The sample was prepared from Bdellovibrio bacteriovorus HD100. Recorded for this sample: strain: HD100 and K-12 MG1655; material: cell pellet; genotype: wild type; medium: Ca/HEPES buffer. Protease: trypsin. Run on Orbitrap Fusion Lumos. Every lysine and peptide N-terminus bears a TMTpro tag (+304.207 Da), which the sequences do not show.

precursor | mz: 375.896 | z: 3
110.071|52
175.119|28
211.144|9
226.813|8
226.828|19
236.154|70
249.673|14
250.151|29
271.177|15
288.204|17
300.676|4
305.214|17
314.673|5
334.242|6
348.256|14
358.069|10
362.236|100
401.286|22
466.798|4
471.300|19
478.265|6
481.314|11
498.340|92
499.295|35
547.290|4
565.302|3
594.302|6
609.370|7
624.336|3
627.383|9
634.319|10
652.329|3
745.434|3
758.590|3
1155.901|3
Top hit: GHEPIIR (confidence 99%)
Mods: only the fixed ones
Matched intensity: 74%
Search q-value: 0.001
From protein: Transcriptional regulator, LysR family (Bd3229, Q6MID3)
Position in protein: 53-59
Labelled peaks:
Imm-H	110.071
y1	175.119
internal PI	211.144
y4²⁺	249.673
b2²⁺	250.151
y2-NH3	271.177
y2	288.204
tag ion	305.214
b3²⁺	314.673
a1	334.242
b1	362.236
y3	401.286
a2	471.300
y4-NH3	481.314
y4	498.340
b2	499.295
y5-H2O	609.370
y5	627.383